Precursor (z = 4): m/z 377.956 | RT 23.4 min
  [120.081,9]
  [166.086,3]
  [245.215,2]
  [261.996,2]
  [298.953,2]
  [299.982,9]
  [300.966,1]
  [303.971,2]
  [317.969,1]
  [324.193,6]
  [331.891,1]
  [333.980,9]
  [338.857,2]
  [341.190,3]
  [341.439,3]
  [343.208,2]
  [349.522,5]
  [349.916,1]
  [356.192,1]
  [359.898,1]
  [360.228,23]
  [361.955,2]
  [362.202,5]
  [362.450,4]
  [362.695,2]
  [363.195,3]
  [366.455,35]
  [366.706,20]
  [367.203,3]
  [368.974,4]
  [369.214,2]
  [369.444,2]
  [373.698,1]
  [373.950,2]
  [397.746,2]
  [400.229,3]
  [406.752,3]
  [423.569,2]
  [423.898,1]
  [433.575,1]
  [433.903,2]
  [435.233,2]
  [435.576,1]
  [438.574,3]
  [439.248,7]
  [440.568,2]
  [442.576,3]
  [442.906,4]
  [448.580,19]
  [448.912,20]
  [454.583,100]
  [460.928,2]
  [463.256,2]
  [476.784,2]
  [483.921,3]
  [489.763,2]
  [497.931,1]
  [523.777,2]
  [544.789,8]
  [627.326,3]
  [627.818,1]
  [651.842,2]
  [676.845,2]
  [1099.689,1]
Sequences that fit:
* RVSGNTSRRGKSGF (strong)
Formula: C61H105N25O20
Calculated mass: 1507.7968 Da
Matched intensity: 18%
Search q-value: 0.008
Organism: Homo sapiens
Neutral mass: 1507.795 Da
Order not shown by the fragments: N5-R9, G10-G13
Identified fragments: y1 = 166.086, y12++ = 627.326, y13++ = 676.845, b3 = 343.208, b4 = 400.229, b9+++ = 338.857, b13+++ = 448.580, y9-NH3++ = 489.763, b2-NH3++ = 120.081, prec-NH3++++ = 373.698, prec-NH3++++ isotope = 373.950, b13+++ isotope = 448.912

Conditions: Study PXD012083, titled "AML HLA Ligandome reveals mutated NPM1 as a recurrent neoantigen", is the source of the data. Sample species: Homo sapiens. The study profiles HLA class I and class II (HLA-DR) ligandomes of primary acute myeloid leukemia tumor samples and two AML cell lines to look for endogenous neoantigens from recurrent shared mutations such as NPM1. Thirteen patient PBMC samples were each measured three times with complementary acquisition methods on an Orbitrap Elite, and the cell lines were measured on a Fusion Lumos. No digest: the peptides were measured without adding a protease. Precursors were fragmented using CID.